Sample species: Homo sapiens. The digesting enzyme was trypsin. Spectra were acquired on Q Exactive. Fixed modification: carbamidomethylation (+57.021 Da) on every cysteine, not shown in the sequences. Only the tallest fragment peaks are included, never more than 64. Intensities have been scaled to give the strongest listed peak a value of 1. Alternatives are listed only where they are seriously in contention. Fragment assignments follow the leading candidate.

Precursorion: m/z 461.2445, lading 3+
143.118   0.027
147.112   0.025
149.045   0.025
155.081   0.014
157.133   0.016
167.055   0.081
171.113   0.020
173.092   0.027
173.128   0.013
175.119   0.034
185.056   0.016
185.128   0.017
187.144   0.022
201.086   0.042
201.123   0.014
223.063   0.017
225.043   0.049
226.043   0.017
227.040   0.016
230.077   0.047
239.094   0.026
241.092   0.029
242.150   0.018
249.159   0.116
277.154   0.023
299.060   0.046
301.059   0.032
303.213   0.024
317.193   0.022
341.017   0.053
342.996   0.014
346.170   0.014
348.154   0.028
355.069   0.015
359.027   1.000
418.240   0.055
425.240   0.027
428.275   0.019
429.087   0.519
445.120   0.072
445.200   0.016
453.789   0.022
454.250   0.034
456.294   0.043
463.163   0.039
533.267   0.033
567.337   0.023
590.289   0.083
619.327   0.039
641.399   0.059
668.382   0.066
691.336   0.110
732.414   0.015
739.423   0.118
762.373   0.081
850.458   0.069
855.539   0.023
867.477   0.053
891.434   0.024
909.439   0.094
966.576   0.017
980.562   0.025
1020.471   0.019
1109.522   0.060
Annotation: 175.119 is y1 +R, 317.193 is y3 +AA, 454.250 is y4 +H, 567.337 is y5 +L, 668.382 is y6 +T, 739.423 is y7 +A, 867.477 is y8 +Q, 980.562 is y9 +L, 230.077 is b2 +DN, 533.267 is b10(2+), 850.458 is y8-NH3, 425.240 is y8-H2O(2+)
Candidates, best first:
1) DNATLQATLHAAR, probability 90%
Elemental formula: C57H96N20O20
Monoisotopic mass: 1380.7110 Da
Precursor mass error: +0.5 ppm
Bond coverage: 9 of 12
Measured neutral mass: 1380.712 Da